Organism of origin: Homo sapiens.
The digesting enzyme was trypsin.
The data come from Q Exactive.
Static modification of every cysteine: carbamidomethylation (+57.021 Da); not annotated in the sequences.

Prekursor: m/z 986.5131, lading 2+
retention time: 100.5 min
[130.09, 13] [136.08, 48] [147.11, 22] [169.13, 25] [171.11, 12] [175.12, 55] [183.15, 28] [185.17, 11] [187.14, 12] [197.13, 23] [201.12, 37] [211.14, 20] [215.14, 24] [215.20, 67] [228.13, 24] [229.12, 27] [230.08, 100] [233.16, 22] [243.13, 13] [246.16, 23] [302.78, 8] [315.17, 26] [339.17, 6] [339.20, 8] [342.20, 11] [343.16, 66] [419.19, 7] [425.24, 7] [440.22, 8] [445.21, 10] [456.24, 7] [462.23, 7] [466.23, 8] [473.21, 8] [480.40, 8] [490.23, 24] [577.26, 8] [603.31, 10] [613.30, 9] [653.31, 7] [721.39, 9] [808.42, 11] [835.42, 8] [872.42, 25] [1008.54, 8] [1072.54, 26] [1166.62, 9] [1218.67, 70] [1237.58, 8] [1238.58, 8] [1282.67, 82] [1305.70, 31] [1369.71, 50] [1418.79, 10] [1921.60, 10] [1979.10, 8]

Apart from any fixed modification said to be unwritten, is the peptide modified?
Yes. Modification list: oxidation on M16.

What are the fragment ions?
147.11 -> y1; 466.23 -> y4; 613.30 -> y5; 872.42 -> y8; 1072.54 -> y10; 1282.67 -> y12; 1369.71 -> y13; 230.08 -> b2; 343.16 -> b3; 490.23 -> b4; 603.31 -> b5; 130.09 -> y1-NH3; 721.39 -> y7-CH4SO; 808.42 -> y8-CH4SO; 1008.54 -> y10-CH4SO; 1218.67 -> y12-CH4SO; 1305.70 -> y13-CH4SO; 1418.79 -> y14-CH4SO; 473.21 -> b4-NH3; 315.17 -> a3; 462.23 -> a4

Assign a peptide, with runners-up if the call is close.
DNIFLSPLSISTAFAM(+15.99)TK
ID confidence: 0.99

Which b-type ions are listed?
b2, b3, b4 and b5.

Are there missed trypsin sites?
Zero.